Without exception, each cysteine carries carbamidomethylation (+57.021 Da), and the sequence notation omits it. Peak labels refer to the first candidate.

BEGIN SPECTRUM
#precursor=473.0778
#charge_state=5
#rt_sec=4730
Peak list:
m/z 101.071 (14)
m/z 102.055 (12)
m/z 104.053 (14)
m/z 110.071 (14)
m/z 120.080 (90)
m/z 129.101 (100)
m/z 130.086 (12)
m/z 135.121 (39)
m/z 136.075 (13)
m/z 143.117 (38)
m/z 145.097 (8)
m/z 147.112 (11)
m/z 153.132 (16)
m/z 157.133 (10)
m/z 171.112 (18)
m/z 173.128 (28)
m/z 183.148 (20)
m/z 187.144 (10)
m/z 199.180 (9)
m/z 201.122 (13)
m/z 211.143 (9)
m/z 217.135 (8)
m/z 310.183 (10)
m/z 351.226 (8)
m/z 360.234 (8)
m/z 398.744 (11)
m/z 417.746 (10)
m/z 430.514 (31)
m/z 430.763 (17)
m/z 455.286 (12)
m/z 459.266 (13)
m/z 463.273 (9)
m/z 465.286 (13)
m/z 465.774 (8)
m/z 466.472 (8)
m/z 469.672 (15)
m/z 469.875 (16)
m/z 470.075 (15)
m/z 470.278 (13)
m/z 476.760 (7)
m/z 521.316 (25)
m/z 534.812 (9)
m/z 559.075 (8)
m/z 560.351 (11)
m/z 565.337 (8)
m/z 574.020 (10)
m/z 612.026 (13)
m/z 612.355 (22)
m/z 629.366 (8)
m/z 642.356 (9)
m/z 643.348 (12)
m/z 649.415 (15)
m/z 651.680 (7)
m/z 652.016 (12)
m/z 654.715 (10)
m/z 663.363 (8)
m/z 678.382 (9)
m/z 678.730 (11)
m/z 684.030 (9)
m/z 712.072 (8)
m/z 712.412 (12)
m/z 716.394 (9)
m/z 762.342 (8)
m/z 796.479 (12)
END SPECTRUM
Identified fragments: {"immonium Q": 101.071, "immonium E": 102.055, "immonium F": 120.080, "y1-H2O": 129.101, "y1-NH3": 130.086, "y1": 147.112, "y2-NH3": 201.122, "b2-NH3": 211.143, "y6²⁺": 398.744, "y7²⁺": 455.286, "precursor-NH3⁵⁺": 469.672, "precursor-NH3⁵⁺+i": 469.875, "precursor-NH3⁵⁺+2i": 470.075, "precursor-NH3⁵⁺+3i": 470.278, "y4": 521.316, "y9²⁺": 560.351, "y15³⁺": 612.026, "y15³⁺+i": 612.355, "b6": 643.348, "y5": 649.415, "y16³⁺": 654.715, "y17³⁺": 678.382, "y18³⁺": 712.072, "y18³⁺+i": 712.412, "y6": 796.479}
Proposed peptides:
1. KVTAQDVRKESPLLFKFRAK, probability 99%
Mods: none
Monoisotopic mass: 2360.3692 Da
Mass error: -7.0 ppm
Matched intensity: 49%
Cleavages seen: 11 of 19
Species: Homo sapiens
Order not fixed by the main ion series: K1-V2, V7-S11, P12-L13, F17-A19

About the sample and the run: The material is from Homo sapiens. Q-Exactive Plus LC-MS/MS proteomics of cell lysate; S1-S4 are fractions or sample sets, with 'Neg' and 'Pos' probably denoting set labels. The digest was prepared with trypsin. Dissociation method: HCD.